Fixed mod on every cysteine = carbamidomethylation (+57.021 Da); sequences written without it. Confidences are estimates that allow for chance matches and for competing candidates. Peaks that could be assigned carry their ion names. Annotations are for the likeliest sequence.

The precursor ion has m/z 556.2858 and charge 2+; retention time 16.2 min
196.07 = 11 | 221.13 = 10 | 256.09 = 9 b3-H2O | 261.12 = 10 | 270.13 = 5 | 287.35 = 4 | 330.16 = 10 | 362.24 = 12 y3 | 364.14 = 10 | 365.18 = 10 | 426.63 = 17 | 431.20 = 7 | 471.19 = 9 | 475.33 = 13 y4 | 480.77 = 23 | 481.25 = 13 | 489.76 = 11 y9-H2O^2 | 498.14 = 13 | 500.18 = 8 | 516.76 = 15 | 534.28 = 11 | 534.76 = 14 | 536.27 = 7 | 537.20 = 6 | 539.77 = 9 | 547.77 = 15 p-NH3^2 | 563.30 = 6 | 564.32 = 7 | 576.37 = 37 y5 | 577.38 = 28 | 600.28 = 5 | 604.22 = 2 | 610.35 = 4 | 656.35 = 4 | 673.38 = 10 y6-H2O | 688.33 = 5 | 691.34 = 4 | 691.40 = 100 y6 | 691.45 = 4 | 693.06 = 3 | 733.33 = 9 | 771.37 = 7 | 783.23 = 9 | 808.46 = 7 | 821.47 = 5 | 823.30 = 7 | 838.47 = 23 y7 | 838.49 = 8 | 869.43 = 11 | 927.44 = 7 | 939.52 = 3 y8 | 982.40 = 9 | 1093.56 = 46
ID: DGTFN[Deamidated]TLSKK
Probability correct: 0.99
PTMs: deamidation on N5
Monoisotopic mass: 1110.5557 Da
Matched intensity: 36%
From protein: Small ribosomal subunit protein uS2 (rpsB, A5FJG9)
Organism: Flavobacterium johnsoniae

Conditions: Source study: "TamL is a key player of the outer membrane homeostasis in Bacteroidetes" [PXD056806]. This one is from Flavobacterium johnsoniae. Conditions of this sample: medium: CYE medium. Protease used: trypsin. The experiment used timsTOF Pro as its mass spectrometer.